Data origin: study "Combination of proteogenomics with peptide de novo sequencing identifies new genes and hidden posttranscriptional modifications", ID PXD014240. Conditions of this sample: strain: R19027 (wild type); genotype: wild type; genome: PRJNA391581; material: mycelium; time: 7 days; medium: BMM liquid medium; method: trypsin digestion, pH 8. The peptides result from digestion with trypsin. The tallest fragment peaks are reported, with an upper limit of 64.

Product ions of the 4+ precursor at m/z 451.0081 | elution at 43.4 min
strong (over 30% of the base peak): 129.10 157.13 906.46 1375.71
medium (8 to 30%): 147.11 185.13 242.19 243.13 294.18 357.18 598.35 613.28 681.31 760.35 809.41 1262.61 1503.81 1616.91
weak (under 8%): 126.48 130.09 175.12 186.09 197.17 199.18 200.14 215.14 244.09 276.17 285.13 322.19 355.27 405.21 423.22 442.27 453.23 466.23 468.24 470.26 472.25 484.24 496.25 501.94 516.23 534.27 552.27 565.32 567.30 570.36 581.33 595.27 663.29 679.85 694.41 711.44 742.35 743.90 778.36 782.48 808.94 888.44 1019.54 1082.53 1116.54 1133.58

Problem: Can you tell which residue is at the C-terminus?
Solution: Lysine, i.e. K.

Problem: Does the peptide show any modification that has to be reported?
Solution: Negative.

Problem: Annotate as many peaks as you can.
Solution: 147.11 -> y(1) +K, 294.18 -> y(2) +F, 423.22 -> y(3) +E, 552.27 -> y(4) +E, 681.31 -> y(5) +E, 809.41 -> y(6) +K, 906.46 -> y(7) +P, 1019.54 -> y(8) +I, 1133.58 -> y(9) +N, 567.30 -> y(9)^2, 1262.61 -> y(10) +E, 1375.71 -> y(11) +L, 1503.81 -> y(12) +K, 501.94 -> y(12)^3, 1616.91 -> y(13) +L, 808.94 -> y(13)^2, 185.13 -> b(2) +AI, 782.48 -> b(7), 129.10 -> y(1)-H2O, 130.09 -> y(1)-NH3, 276.17 -> y(2)-H2O, 405.21 -> y(3)-H2O, 663.29 -> y(5)-H2O, 888.44 -> y(7)-H2O, 679.85 -> y(11)-NH3^2, 743.90 -> y(12)-NH3^2, 157.13 -> a(2), 215.14 -> internal-LE-CO, 242.19 -> internal-LK, 243.13 -> internal-LE, 244.09 -> internal-EN, 355.27 -> internal-ILK, 357.18 -> internal-LEN, 470.26 -> internal-LENI, 484.24 -> internal-PKEE, 516.23 -> internal-KEEE, 613.28 -> internal-PKEEE, 760.35 -> internal-PKEEEF

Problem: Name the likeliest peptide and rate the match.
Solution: AILKLENIPKEEEFK
Conf.: firm, 99%